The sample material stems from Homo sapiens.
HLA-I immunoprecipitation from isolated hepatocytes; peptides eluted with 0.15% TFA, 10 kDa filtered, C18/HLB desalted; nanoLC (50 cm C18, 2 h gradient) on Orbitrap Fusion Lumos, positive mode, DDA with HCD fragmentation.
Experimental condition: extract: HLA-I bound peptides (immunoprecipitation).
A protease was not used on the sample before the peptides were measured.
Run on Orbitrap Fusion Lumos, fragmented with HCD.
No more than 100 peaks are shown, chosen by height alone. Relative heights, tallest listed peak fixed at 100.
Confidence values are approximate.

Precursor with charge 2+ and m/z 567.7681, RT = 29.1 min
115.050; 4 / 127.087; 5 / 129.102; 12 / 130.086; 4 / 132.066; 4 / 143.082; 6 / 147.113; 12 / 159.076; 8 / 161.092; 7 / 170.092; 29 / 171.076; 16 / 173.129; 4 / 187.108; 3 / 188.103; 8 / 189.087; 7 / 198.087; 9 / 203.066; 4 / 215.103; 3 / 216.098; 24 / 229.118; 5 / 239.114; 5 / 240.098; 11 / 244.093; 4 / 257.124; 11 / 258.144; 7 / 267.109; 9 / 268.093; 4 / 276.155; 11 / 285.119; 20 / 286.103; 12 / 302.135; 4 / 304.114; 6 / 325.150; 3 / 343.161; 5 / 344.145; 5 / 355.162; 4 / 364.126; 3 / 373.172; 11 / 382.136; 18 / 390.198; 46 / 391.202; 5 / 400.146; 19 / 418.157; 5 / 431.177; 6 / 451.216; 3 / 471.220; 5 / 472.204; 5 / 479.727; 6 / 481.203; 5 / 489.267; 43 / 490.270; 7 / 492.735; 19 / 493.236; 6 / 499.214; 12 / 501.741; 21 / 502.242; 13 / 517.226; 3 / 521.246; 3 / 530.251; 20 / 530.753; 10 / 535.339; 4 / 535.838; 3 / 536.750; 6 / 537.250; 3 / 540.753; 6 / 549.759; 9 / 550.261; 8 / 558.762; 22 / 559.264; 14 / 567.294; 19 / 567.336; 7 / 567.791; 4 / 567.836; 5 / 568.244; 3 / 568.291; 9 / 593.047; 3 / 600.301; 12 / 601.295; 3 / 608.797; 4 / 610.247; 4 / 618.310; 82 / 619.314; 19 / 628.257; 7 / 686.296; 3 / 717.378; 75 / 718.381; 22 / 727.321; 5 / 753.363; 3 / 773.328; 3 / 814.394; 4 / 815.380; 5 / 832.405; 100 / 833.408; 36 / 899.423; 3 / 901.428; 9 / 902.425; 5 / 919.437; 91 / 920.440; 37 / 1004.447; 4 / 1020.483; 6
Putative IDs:
1) GGTSDVEVNEK (almost certain)
PTMs: none
Monoisotopic mass: 1133.5200 Da
Precursor mass error: +1.4 ppm
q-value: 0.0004
From protein: 60 kDa heat shock protein, mitochondrial (HSPD1, P10809)
Peak annotations: 147.113 = y1, 276.155 = y2, 390.198 = y3, 489.267 = y4, 618.310 = y5, 717.378 = y6, 832.405 = y7, 919.437 = y8, 1020.483 = y9, 115.050 = b2, 216.098 = b3, 418.157 = b5, 517.226 = b6, 129.102 = y1-H2O, 130.086 = y1-NH3, 258.144 = y2-H2O, 373.172 = y3-NH3, 600.301 = y5-H2O, 814.394 = y7-H2O, 815.380 = y7-NH3, 901.428 = y8-H2O, 451.216 = y8-H2O^2, 501.741 = y9-H2O^2, 530.251 = y10-H2O^2, 198.087 = b3-H2O, 285.119 = b4-H2O, 400.146 = b5-H2O, 499.214 = b6-H2O, 628.257 = b7-H2O, 727.321 = b8-H2O, 188.103 = a3, 558.762 = prec-H2O^2, 159.076 = internal-GT, 161.092 = internal-TS-CO, 171.076 = internal-TS-H2O, 187.108 = internal-DV-CO, 189.087 = internal-TS, 203.066 = internal-SD, 215.103 = internal-DV, 229.118 = internal-VE, 244.093 = internal-NE, 286.103 = internal-TSD-H2O, 302.135 = internal-SDV, 304.114 = internal-TSD, 325.150 = internal-EVN-H2O, 343.161 = internal-EVN, 344.145 = internal-DVE, 431.177 = internal-SDVE, 472.204 = internal-EVNE, 391.202 = y3 M+1, 490.270 = y4 M+1, 502.242 = y9-H2O^2 M+1, 530.753 = y10-H2O^2 M+1, 559.264 = prec-H2O^2 M+1, 619.314 = y5 M+1, 718.381 = y6 M+1, 833.408 = y7 M+1, 902.425 = y8-H2O M+1, 920.440 = y8 M+1